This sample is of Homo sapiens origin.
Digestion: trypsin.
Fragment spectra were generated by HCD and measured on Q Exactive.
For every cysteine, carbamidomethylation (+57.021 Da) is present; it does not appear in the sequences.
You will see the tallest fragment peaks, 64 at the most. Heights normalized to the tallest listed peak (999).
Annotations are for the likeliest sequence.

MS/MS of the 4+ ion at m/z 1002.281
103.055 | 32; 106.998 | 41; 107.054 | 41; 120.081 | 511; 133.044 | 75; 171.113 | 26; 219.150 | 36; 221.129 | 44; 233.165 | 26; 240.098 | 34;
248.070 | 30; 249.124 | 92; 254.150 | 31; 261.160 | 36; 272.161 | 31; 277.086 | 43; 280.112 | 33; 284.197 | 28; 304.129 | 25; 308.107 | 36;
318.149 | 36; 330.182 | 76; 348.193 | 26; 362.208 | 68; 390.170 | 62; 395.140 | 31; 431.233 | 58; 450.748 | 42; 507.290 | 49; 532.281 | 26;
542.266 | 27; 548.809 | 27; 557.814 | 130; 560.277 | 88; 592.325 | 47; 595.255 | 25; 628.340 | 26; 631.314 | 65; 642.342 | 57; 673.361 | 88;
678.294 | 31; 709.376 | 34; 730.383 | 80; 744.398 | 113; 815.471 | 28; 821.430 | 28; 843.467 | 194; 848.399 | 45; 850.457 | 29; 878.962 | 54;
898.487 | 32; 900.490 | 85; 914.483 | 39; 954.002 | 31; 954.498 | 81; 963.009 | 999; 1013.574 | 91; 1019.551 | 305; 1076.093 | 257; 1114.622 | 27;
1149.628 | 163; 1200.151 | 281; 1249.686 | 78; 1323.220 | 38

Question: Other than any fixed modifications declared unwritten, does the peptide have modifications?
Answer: Yep: oxidation on M4.

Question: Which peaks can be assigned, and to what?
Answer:
| m/z | ion |
|---|---|
| 821.430 | y6 |
| 532.281 | y8++ +LE |
| 850.457 | y13++ |
| 878.962 | y14++ +G |
| 914.483 | y15++ +A |
| 963.009 | y16++ +P |
| 642.342 | y16+++ |
| 1019.551 | y17++ +L |
| 1076.093 | y18++ +L |
| 1149.628 | y19++ +F |
| 1200.151 | y20++ +T |
| 1249.686 | y21++ +V |
| 1323.220 | y22++ +F |
| 171.113 | b2 +LG |
| 284.197 | b3 +I |
| 431.233 | b4 +M[Oxidation] |
| 560.277 | b5 +E |
| 673.361 | b6 +L |
| 744.398 | b7 +A |
| 843.467 | b8 +V |
| 900.490 | b9 +G |
| 1013.574 | b10 +L |
| 1114.622 | b11 +T |
| 954.002 | y16-H2O++ |
| 954.498 | y16-NH3++ |
| 542.266 | b5-H2O |
| 815.471 | a8 |
| 221.129 | int(TF-CO) |
| 233.165 | int(FL-CO) |
| 248.070 | int(SC) |
| 249.124 | int(TF) |
| 254.150 | int(GLT-H2O) |
| 261.160 | int(FL) |
| 272.161 | int(GLT) |
| 277.086 | int(M[Oxidation]E) |
| 280.112 | int(CF-CO) |
| 308.107 | int(CF) |
| 318.149 | int(GIM[Oxidation]) |
| 330.182 | int(FVT-H2O) |
| 348.193 | int(FVT) |
| 362.208 | int(TFL) |
| 390.170 | int(IM[Oxidation]E) |
| 395.140 | int(SCF) |
| 120.081 | Imm-F |
| 133.044 | Imm-C(cam) |

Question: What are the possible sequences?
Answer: LGIM[Oxidation]ELAVGLTSCFVTFLLPAGWILSHLETYRRPE [99%]

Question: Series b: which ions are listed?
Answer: b2, b3, b4, b5, b6, b7, b8, b9, b10 and b11.

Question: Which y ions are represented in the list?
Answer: y6, y8, y13, y14, y15, y16, y17, y18, y19, y20, y21 and y22.